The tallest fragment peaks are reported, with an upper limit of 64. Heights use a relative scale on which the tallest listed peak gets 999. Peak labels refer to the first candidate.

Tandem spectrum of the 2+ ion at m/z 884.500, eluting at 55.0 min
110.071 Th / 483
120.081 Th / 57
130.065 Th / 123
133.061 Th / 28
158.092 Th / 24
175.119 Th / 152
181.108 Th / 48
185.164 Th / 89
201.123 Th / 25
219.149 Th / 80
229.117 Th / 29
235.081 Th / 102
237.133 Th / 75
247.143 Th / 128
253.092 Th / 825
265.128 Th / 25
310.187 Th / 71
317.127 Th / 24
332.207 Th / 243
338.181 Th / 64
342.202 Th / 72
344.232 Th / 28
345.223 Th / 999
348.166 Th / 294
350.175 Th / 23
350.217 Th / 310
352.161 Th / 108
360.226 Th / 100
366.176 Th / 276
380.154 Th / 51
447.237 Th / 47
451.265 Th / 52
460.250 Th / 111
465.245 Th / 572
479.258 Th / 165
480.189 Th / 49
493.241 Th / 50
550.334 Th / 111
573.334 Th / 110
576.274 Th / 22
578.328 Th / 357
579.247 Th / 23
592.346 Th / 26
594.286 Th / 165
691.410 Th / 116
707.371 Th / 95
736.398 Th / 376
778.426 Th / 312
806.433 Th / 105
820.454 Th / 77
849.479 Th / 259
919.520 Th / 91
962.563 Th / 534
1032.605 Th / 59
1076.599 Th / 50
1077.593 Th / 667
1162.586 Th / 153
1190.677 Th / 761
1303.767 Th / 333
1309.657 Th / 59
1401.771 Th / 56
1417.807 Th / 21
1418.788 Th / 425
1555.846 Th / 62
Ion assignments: 175.119 is y1 +R, 345.223 is y3 +GL, 460.250 is y4 +N[Deamidated], 573.334 is y5 +L, 736.398 is y6 +Y, 849.479 is y7 +I, 962.563 is y8 +L, 1077.593 is y9 +D, 1190.677 is y10 +I, 1303.767 is y11 +I, 1418.788 is y12 +D, 1555.846 is y13 +H, 778.426 is y13++, 350.217 is b3 +LVH, 465.245 is b4 +D, 578.328 is b5 +I, 691.410 is b6 +I, 806.433 is b7 +D, 919.520 is b8 +L, 1032.605 is b9 +I, 158.092 is y1-NH3, 1401.771 is y12-NH3, 332.207 is b3-H2O, 447.237 is b4-H2O, 451.265 is b8-H2O++, 185.164 is a2, 550.334 is a5, 201.123 is internal DI-CO, 229.117 is internal DI, 237.133 is internal VH, 253.092 is internal HD, 342.202 is internal DII, 352.161 is internal VHD, 366.176 is internal HDI, 479.258 is internal HDII, 110.071 is H immonium
Suggested sequence: LVHDIIDLIYLN[Deamidated]GLR (99%)
Theoretical neutral mass: 1766.9931 Da; Share of listed intensity explained: 82%; Bonds covered: 12 of 14; Source protein: Probable tubulin polyglutamylase TTLL2 (TTLL2, Q9BWV7); Taxon: Homo sapiens; Neutral mass: 1766.985 Da

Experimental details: The sample is from Homo sapiens. The digest was prepared with trypsin. Which fragmentation method? HCD.